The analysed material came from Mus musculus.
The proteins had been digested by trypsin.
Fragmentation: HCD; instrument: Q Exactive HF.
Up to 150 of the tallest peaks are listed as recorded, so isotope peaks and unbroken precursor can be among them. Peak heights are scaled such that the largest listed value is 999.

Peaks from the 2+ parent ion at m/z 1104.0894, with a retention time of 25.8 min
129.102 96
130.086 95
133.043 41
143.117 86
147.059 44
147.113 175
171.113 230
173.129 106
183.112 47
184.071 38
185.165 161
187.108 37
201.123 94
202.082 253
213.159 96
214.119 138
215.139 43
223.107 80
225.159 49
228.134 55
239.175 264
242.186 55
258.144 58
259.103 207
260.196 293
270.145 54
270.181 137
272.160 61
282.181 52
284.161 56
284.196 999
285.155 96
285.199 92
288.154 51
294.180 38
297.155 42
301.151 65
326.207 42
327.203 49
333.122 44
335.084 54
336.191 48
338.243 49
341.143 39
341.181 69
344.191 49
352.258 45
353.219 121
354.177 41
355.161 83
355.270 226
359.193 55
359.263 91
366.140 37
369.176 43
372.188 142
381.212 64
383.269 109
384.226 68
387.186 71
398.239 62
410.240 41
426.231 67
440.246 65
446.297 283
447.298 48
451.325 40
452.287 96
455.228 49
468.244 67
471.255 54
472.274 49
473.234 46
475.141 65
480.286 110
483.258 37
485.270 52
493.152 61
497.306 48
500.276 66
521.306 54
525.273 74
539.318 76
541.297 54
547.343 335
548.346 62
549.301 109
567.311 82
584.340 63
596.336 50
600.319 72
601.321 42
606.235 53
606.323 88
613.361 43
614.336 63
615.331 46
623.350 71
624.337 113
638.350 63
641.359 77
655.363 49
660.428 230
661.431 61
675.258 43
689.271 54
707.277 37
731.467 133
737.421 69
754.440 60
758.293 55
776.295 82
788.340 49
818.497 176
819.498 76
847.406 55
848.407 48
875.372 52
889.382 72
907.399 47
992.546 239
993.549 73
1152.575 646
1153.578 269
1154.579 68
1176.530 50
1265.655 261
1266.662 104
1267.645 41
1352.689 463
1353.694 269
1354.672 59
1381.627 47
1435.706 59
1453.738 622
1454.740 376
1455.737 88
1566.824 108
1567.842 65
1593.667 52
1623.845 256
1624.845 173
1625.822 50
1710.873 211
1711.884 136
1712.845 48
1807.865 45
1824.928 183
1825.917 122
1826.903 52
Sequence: LGLVNSGLTSIC(+57.02)C(+71.04)SALTSVLK - 90%
Modified residues: carbamidomethylation on C12 and propionamide on C13; Elemental formula: C94H167N25O31S2; Precursor error: -2.7 ppm; Explained intensity: 72%; Bonds covered: 19 of 20; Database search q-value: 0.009; Protein match: NACHT, LRR and PYD domains-containing protein 3 (Nlrp3, Q8R4B8); Protein positions: 886-906
Peak assignments: y1-H2O at 129.102, y1-NH3 at 130.086, immonium C(cam) at 133.043, a2 at 143.117, y1 at 147.113, b2 at 171.113, internal SI-CO at 173.129, internal SI-H2O at 183.112, internal NS-H2O at 184.071, internal LV-CO at 185.165, internal SV at 187.108, internal SI at 201.123, internal NS at 202.082, internal LV at 213.159, internal VN at 214.119, internal LT at 215.139, y2-H2O at 242.186, internal SGL at 258.144, internal NSG at 259.103, y2 at 260.196, internal TSV-H2O at 270.145, internal GLV at 270.181, internal GLT at 272.160, b3 at 284.196, b3 13C at 285.199, internal TSV at 288.154, internal VNS at 301.151, internal LVN at 327.203, internal C(+71.04)SA at 333.122, internal C(+57.02)C(+71.04) at 335.084, a4 at 355.270, internal SGLT at 359.193, y3 at 359.263, internal NSGL at 372.188, b4 at 383.269, internal GLVN at 384.226, y4 at 446.297, y4 13C at 447.298, b5-NH3 at 480.286, internal C(+57.02)C(+71.04)SA at 493.152, b5 at 497.306, y5 at 547.343, y5 13C at 548.346, b6-NH3 at 567.311, b6 at 584.340, b7-H2O at 623.350, b7-NH3 at 624.337, b7 at 641.359, y6 at 660.428, y6 13C at 661.431, y7 at 731.467, b8-NH3 at 737.421, b8 at 754.440, y8 at 818.497, y8 13C at 819.498, y9 at 992.546, y9 13C at 993.549, y10 at 1152.575, y10 13C at 1153.578, y10 13C2 at 1154.579, y11 at 1265.655, y11 13C at 1266.662, y12 at 1352.689, y12 13C at 1353.694, y13 at 1453.738, y13 13C at 1454.740, y13 13C2 at 1455.737, y14 at 1566.824, y15 at 1623.845, y15 13C at 1624.845, y16 at 1710.873, y16 13C at 1711.884, y17 at 1824.928, y17 13C at 1825.917